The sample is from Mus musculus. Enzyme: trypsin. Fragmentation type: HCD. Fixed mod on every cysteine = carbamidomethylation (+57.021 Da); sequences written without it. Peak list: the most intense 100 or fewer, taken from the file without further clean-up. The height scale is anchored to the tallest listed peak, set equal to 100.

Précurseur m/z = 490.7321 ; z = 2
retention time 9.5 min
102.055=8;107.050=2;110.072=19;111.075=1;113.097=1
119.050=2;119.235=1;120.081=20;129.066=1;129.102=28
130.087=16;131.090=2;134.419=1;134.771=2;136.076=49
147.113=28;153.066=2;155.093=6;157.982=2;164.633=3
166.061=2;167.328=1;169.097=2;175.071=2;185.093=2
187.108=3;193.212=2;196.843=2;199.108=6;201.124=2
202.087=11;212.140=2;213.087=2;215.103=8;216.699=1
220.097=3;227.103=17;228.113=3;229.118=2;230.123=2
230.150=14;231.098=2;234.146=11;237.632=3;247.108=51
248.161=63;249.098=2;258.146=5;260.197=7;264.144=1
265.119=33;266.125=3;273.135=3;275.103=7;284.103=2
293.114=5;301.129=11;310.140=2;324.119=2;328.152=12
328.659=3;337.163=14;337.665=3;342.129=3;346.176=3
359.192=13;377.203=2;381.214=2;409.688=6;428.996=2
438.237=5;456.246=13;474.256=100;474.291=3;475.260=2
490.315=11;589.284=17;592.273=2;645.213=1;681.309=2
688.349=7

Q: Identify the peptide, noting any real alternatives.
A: EYVDPETK
Estimated confidence: 0.99

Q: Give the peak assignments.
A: y4 474.256; y2 248.161; Y immonium 136.076; a2 265.119; y1 147.113; y1-H2O 129.102; y5 589.284; int PE 227.103; y1-NH3 130.087; y2-H2O 230.150; y4-H2O 456.246; y3-H2O 359.192; int PET 328.152; a1 102.055; int VD 215.103; b2-H2O 275.103; y6 688.349; int PE-CO 199.108; b2 293.114; int VD-CO 187.108; int DPE 342.129; y4++ 237.632; a2 13C 266.125; int DP 213.087; int ET 231.098; int PET-H2O 310.140; y1-NH3 13C 131.090; y4 13C 475.260; int DP-CO 185.093; int DPE-H2O 324.119; y3 377.203

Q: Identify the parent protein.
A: Casein kinase I isoform gamma-1 (Csnk1g1, Q8BTH8), residues 193 to 200.

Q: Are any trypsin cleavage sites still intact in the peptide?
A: The peptide contains none.

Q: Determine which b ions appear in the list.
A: b2.

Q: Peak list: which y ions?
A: y1, y2, y3, y4, y5 and y6.